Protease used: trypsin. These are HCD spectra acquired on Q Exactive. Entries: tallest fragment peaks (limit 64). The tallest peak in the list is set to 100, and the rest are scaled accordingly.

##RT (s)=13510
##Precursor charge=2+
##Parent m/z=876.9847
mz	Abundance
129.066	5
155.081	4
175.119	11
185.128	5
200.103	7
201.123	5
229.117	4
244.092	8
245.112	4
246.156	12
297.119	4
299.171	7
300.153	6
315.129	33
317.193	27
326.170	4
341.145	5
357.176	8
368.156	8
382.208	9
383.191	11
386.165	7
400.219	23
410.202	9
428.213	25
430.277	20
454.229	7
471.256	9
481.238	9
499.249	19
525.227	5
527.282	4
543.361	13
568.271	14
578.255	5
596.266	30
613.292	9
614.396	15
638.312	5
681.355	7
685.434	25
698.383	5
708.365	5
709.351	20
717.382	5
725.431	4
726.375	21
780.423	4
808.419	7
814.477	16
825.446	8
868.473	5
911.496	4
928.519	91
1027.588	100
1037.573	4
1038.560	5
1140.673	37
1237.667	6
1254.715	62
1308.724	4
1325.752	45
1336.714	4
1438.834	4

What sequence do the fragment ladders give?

Taking the precursor at m/z 876.9847 with its charge of 2+, we get a neutral mass of 1751.955 Da.

y fragments, read from the C-terminus, starting with one water and one proton (19.018):
y1 175.119: +156.101 = R
y2 246.156: +71.037 = A
y3 317.193: +71.037 = A
y4 430.277: +113.084 = L/I
y5 543.361: +113.084 = L/I
y6 614.396: +71.035 = A
y7 685.434: +71.038 = A
y8 814.477: +129.043 = E
y9 928.519: +114.042 = N
y10 1027.588: +99.069 = V
y11 1140.673: +113.085 = L/I
y12 1254.715: +114.042 = N
y13 1325.752: +71.037 = A
y14 1438.834: +113.082 = L/I
What remains between the final y ion and the whole peptide (MH+)? 314.13 = possibly Q + W (order not shown)

b ions, from the N-terminus, starting at a proton (1.007):
b? 129.066: +128.059 = possibly Q, or A + G (order not shown)
b? 200.103: +71.037 = A
b? 315.129: +115.026 = D
b? 428.213: +113.084 = L/I
b? 499.249: +71.036 = A
b? 613.292: +114.043 = N
b? 726.375: +113.083 = L/I
b? 825.446: +99.071 = V

The steps fix [128.059 Da]ADLANLVNEAALLAAR, where a mass stands for residues that they leave open. L stands for leucine or isoleucine, which have the same mass.

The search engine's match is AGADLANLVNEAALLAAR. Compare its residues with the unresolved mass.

AG accounts for the 128.059 gap (calc. 128.059).
Whole peptide: calculated 1751.953 Da, measured 1751.955.

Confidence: secure
Annotated peaks:
- 175.119: y1
- 246.156: y2
- 317.193: y3
- 430.277: y4
- 543.361: y5
- 614.396: y6
- 685.434: y7
- 814.477: y8
- 928.519: y9
- 1027.588: y10
- 1140.673: y11
- 1254.715: y12
- 1325.752: y13
- 1438.834: y14
- 129.066: b2
- 200.103: b3
- 315.129: b4
- 428.213: b5
- 499.249: b6
- 613.292: b7
- 726.375: b8
- 825.446: b9
- 911.496: y9-NH3
- 1308.724: y13-NH3
- 297.119: b4-H2O
- 410.202: b5-H2O
- 481.238: b6-H2O
- 596.266: b7-NH3
- 708.365: b8-H2O
- 709.351: b8-NH3
- 808.419: b9-NH3
- 400.219: a5
- 471.256: a6
- 698.383: a8
- 868.473: parent-NH3²⁺
- 185.128: LA internal
- 201.123: DL-CO internal
- 229.117: DL internal
- 244.092: NE internal
- 299.171: LAN internal
- 300.153: ADL internal
- 357.176: GADL internal
- 386.165: NEAA internal